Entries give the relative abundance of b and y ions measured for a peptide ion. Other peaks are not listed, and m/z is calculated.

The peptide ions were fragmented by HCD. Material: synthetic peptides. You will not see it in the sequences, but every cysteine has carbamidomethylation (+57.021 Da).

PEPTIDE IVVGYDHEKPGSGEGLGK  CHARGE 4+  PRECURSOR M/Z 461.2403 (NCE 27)
peak 147.113 28 y(1) | peak 204.134 23 y(2) | peak 213.160 120 b(2) | peak 374.240 13 y(4) | peak 399.207 17 y(12)^3 | peak 399.208 17 b(11)^3 | peak 401.209 70 y(9)^2 | peak 437.549 15 y(13)^3 | peak 447.226 21 b(13)^3 | peak 465.256 11 y(10)^2
peak 491.904 42 y(14)^3 | peak 510.911 245 y(15)^3 | peak 529.777 12 y(11)^2 | peak 543.934 999 y(16)^3 | peak 560.304 11 y(6) | peak 576.957 186 y(17)^3 | peak 598.307 69 y(12)^2 | peak 598.309 69 b(11)^2 | peak 647.336 13 y(7) | peak 647.340 13 b(6)
peak 655.820 57 y(13)^2 | peak 704.357 16 y(8) | peak 737.352 38 y(14)^2 | peak 765.863 299 y(15)^2 | peak 801.410 59 y(9) | peak 815.397 33 y(16)^2

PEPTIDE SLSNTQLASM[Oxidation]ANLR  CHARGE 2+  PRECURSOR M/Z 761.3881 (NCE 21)
peak 175.119 201 y(1) | peak 201.123 134 b(2) | peak 288.155 59 b(3) | peak 288.203 140 y(2) | peak 402.198 55 b(4) | peak 402.246 135 y(3) | peak 473.283 214 y(4) | peak 503.246 204 b(5) | peak 510.269 18 y(9)^2 | peak 560.793 57 y(10)^2
peak 617.814 106 y(11)^2 | peak 620.318 170 y(5) | peak 631.305 184 b(6) | peak 661.330 589 y(12)^2 | peak 707.350 832 y(6) | peak 717.872 36 y(13)^2 | peak 744.389 394 b(7) | peak 778.388 999 y(7) | peak 815.426 164 b(8) | peak 891.472 618 y(8)
peak 902.458 33 b(9) | peak 1019.530 342 y(9) | peak 1049.493 42 b(10) | peak 1120.578 198 y(10) | peak 1234.573 76 b(12) | peak 1234.621 76 y(11) | peak 1321.653 81 y(12) | peak 1347.657 74 b(13)

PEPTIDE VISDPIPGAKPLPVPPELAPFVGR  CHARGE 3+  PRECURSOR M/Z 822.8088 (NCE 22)
peak 175.119 16 y(1) | peak 213.160 178 b(2) | peak 415.219 12 b(4) | peak 541.803 999 y(10)^2 | peak 575.330 31 y(5) | peak 594.853 9 b(12)^2 | peak 625.356 18 b(6) | peak 639.864 32 y(12)^2 | peak 643.379 18 b(13)^2 | peak 646.367 17 y(6)
peak 692.914 73 b(14)^2 | peak 741.440 33 b(15)^2 | peak 921.535 50 y(18)^2 | peak 985.547 70 y(9) | peak 1082.599 146 y(10) | peak 1127.633 82 y(22)^2 | peak 1188.699 31 b(12) | peak 1384.820 171 b(14)

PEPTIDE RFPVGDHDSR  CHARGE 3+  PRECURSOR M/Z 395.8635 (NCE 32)
peak 175.119 101 y(1) | peak 201.118 143 b(3)^2 | peak 250.653 4 b(4)^2 | peak 257.622 439 y(4)^2 | peak 262.151 856 y(2) | peak 279.163 7 b(5)^2 | peak 304.177 999 b(2) | peak 315.136 55 y(5)^2 | peak 343.646 55 y(6)^2 | peak 377.178 429 y(3)
peak 393.180 13 y(7)^2 | peak 401.230 30 b(3) | peak 405.206 43 b(7)^2 | peak 441.707 32 y(8)^2 | peak 462.720 48 b(8)^2 | peak 500.298 81 b(4) | peak 506.236 19 b(9)^2 | peak 514.237 279 y(4) | peak 515.241 83 y(9)^2 | peak 557.319 142 b(5)
peak 629.264 75 y(5) | peak 672.346 451 b(6) | peak 686.285 311 y(6) | peak 785.354 48 y(7) | peak 882.406 17 y(8)

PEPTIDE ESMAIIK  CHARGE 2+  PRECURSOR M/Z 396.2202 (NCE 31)
peak 147.113 831 y(1) | peak 217.082 15 b(2) | peak 260.197 999 y(2) | peak 288.183 30 y(5)^2 | peak 331.699 8 y(6)^2 | peak 348.122 39 b(3) | peak 373.281 300 y(3) | peak 419.159 42 b(4) | peak 444.318 894 y(4) | peak 575.359 177 y(5)
peak 662.391 62 y(6)

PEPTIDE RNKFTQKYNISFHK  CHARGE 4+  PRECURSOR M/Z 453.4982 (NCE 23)
peak 147.113 538 y(1) | peak 259.640 81 y(4)^2 | peak 271.151 53 b(2) | peak 273.661 334 b(4)^2 | peak 284.172 121 y(2) | peak 316.182 77 y(5)^2 | peak 324.185 65 b(5)^2 | peak 373.203 60 y(6)^2 | peak 388.877 137 y(9)^3 | peak 394.212 57 b(9)^3
peak 399.246 340 b(3) | peak 431.240 320 y(3) | peak 431.907 352 b(10)^3 | peak 452.262 255 b(7)^2 | peak 454.735 94 y(7)^2 | peak 460.918 133 b(11)^3 | peak 471.582 328 y(11)^3 | peak 518.272 999 y(4) | peak 518.782 68 y(8)^2 | peak 533.793 121 b(8)^2
peak 555.627 880 b(13)^3 | peak 582.812 229 y(9)^2 | peak 590.815 339 b(9)^2 | peak 631.356 143 y(5) | peak 633.336 478 y(10)^2 | peak 647.357 110 b(10)^2 | peak 647.362 110 b(5) | peak 706.870 101 y(11)^2 | peak 764.407 223 b(12)^2

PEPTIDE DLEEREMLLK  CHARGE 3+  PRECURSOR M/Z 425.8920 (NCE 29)
peak 147.113 772 y(1) | peak 187.144 98 y(3)^2 | peak 229.118 136 b(2) | peak 260.197 298 y(2) | peak 373.281 34 y(3) | peak 395.236 70 y(6)^2 | peak 459.758 284 y(7)^2 | peak 524.279 999 y(8)^2 | peak 580.821 113 y(9)^2

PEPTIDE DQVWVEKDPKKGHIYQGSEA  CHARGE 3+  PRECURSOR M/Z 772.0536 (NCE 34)
peak 219.098 28 y(2) | peak 244.093 999 b(2) | peak 306.130 23 y(3) | peak 343.161 347 b(3) | peak 363.151 20 y(4) | peak 491.210 40 y(5) | peak 529.241 129 b(4) | peak 609.317 9 y(11)^2 | peak 613.314 68 b(10)^2 | peak 628.309 49 b(5)
peak 654.273 25 y(6) | peak 657.844 135 y(12)^2 | peak 774.402 24 b(13)^2 | peak 779.405 22 y(14)^2 | peak 830.944 24 b(14)^2 | peak 843.926 22 y(15)^2 | peak 893.460 42 y(16)^2 | peak 904.416 12 y(8) | peak 912.476 20 b(15)^2 | peak 961.437 20 y(9)
peak 986.500 62 y(17)^2 | peak 1000.473 170 b(8) | peak 1036.034 26 y(18)^2 | peak 1089.532 18 y(10) | peak 1225.621 21 b(10) | peak 1314.680 53 y(12)

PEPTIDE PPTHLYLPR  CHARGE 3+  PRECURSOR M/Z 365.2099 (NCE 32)
peak 136.589 8 y(2)^2 | peak 175.119 218 y(1) | peak 193.132 3 y(3)^2 | peak 195.113 19 b(2) | peak 217.113 76 b(4)^2 | peak 272.172 380 y(2) | peak 273.655 25 b(5)^2 | peak 274.663 2 y(4)^2 | peak 296.160 45 b(3) | peak 355.187 11 b(6)^2
peak 385.256 307 y(3) | peak 399.735 372 y(6)^2 | peak 433.219 387 b(4) | peak 450.259 106 y(7)^2 | peak 498.785 50 y(8)^2 | peak 546.303 80 b(5) | peak 548.319 999 y(4) | peak 661.403 695 y(5) | peak 709.367 16 b(6) | peak 798.462 179 y(6)
peak 822.451 3 b(7) | peak 899.510 84 y(7)

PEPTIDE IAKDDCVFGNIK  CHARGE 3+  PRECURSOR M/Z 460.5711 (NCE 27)
peak 147.113 57 y(1) | peak 185.128 62 b(2) | peak 260.197 47 y(2) | peak 272.142 9 b(5)^2 | peak 289.668 103 y(5)^2 | peak 313.223 6 b(3) | peak 339.203 17 y(6)^2 | peak 352.158 94 b(6)^2 | peak 374.240 28 y(3) | peak 401.692 12 b(7)^2
peak 419.218 6 y(7)^2 | peak 428.250 18 b(4) | peak 431.261 356 y(4) | peak 543.277 42 b(5) | peak 560.758 4 b(10)^2 | peak 578.330 999 y(5) | peak 598.292 255 y(10)^2 | peak 633.811 762 y(11)^2 | peak 677.398 117 y(6) | peak 703.308 351 b(6)
peak 802.376 88 b(7) | peak 837.429 36 y(7) | peak 952.456 37 y(8) | peak 1067.483 115 y(9) | peak 1120.509 21 b(10)

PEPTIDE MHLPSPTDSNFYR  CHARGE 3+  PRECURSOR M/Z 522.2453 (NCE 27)
peak 175.119 128 y(1) | peak 243.129 19 y(3)^2 | peak 269.107 350 b(2) | peak 332.168 273 b(6)^2 | peak 338.182 131 y(2) | peak 343.666 17 y(5)^2 | peak 382.191 401 b(3) | peak 382.692 78 b(7)^2 | peak 440.205 16 b(8)^2 | peak 485.251 298 y(3)
peak 500.230 185 y(8)^2 | peak 566.276 492 b(5) | peak 599.294 228 y(4) | peak 663.328 999 b(6) | peak 686.326 354 y(5) | peak 764.376 20 b(7) | peak 801.353 490 y(6) | peak 879.403 53 b(8) | peak 966.435 21 b(9) | peak 999.453 24 y(8)

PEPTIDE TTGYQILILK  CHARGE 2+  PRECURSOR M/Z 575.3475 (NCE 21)
peak 147.113 110 y(1) | peak 203.103 819 b(2) | peak 260.124 52 b(3) | peak 260.197 192 y(2) | peak 364.257 11 y(6)^2 | peak 373.281 134 y(3) | peak 423.187 80 b(4) | peak 445.789 13 y(7)^2 | peak 474.300 49 y(8)^2 | peak 486.365 101 y(4)
peak 524.824 219 y(9)^2 | peak 551.246 45 b(5) | peak 599.449 117 y(5) | peak 664.330 39 b(6) | peak 727.508 207 y(6) | peak 777.414 53 b(7) | peak 890.571 97 y(7) | peak 947.592 999 y(8) | peak 1003.582 31 b(9) | peak 1048.640 30 y(9)

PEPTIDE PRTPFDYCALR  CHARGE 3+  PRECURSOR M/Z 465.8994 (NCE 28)
peak 175.119 112 y(1) | peak 178.108 8 b(3)^2 | peak 180.124 12 y(3)^2 | peak 226.634 26 b(4)^2 | peak 254.161 74 b(2) | peak 260.139 133 y(4)^2 | peak 288.203 139 y(2) | peak 300.169 76 b(5)^2 | peak 341.671 193 y(5)^2 | peak 355.209 101 b(3)
peak 357.682 667 b(6)^2 | peak 359.240 673 y(3) | peak 399.184 17 y(6)^2 | peak 439.214 87 b(7)^2 | peak 519.271 999 y(4) | peak 599.330 169 b(5) | peak 649.819 41 y(10)^2 | peak 682.334 410 y(5) | peak 714.357 729 b(6) | peak 797.361 296 y(6)
peak 877.420 170 b(7) | peak 944.429 25 y(7)

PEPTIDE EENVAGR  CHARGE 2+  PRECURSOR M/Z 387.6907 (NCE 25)
peak 175.119 203 y(1) | peak 232.140 368 y(2) | peak 259.092 44 b(2) | peak 303.178 999 y(3) | peak 402.246 191 y(4) | peak 516.289 373 y(5)